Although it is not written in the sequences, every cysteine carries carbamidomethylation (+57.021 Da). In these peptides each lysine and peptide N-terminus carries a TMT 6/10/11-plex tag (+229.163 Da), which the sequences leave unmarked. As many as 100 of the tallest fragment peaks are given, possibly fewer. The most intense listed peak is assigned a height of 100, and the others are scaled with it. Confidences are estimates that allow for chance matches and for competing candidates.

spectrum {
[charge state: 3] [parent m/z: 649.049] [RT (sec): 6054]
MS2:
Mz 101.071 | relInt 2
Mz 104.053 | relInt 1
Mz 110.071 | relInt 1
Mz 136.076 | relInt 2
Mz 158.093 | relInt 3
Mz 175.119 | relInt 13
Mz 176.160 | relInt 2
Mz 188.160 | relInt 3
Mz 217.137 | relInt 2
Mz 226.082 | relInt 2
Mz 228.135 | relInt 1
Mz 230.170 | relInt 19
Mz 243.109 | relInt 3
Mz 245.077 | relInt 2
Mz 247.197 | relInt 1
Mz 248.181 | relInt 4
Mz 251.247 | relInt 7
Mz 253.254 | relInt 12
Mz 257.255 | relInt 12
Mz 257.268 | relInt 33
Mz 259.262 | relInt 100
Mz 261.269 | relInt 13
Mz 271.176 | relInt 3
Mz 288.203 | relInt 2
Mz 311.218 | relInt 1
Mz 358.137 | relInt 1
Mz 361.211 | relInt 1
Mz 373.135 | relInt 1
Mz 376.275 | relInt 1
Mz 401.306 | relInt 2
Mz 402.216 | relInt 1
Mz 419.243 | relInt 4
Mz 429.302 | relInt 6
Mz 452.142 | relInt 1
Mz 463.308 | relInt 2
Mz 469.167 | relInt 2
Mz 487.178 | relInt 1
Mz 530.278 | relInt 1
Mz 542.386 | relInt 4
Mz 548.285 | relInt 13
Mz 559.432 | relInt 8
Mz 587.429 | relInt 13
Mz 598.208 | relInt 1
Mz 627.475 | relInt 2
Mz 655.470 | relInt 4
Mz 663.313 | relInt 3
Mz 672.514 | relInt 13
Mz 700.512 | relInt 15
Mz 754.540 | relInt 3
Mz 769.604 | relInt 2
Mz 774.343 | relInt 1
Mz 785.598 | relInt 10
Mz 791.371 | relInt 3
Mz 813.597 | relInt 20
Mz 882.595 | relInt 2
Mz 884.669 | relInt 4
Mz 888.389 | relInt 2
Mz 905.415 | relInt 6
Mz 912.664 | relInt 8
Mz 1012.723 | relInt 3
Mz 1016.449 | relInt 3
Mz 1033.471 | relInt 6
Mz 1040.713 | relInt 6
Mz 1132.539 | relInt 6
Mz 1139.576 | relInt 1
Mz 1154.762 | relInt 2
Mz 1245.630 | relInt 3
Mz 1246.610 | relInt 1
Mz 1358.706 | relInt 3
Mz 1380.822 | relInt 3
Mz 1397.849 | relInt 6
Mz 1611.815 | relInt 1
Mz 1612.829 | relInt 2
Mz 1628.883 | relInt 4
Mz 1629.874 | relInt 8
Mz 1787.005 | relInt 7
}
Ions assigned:
ion	m/z
Q immonium	101.071
M immonium	104.053
y1-NH3	158.093
y1	175.119
intact tag	230.170
y2-NH3	271.176
y2	288.203
internal NQD	358.137
internal QDE	373.135
y3-NH3	402.216
y3	419.243
internal NQDE	487.178
y4-H2O	530.278
y4	548.285
a1	559.432
b1	587.429
y5	663.313
a2	672.514
b2	700.512
y6-NH3	774.343
a3	785.598
y6	791.371
b3	813.597
a4	884.669
y7-NH3	888.389
y7	905.415
b4	912.664
a5	1012.723
y8-NH3	1016.449
y8	1033.471
b5	1040.713
y9	1132.539
b6	1154.762
y10	1245.630
y11	1358.706
b8-NH3	1380.822
b8	1397.849
Top hit: KLLVQNQDEMLR
Chance of being right: 99%
Modifications: only the fixed ones | Matched intensity: 45% | Backbone bonds with an ion: 11 of 11 | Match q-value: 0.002 | Cleavage: one end was not made by the enzyme

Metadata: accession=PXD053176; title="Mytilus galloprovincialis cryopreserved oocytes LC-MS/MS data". Sampled organism(s): Mytilus galloprovincialis. The sample: material: oocytes; multiplexed conditions: seawater control, DMSO 1.5 M, ethylene glycol 1.5 M, each cryoprotectant with flash freezing or monitored slow freezing; fraction: 6. The peptides come from proteins digested with trypsin. Which instrument? LTQ Orbitrap Elite.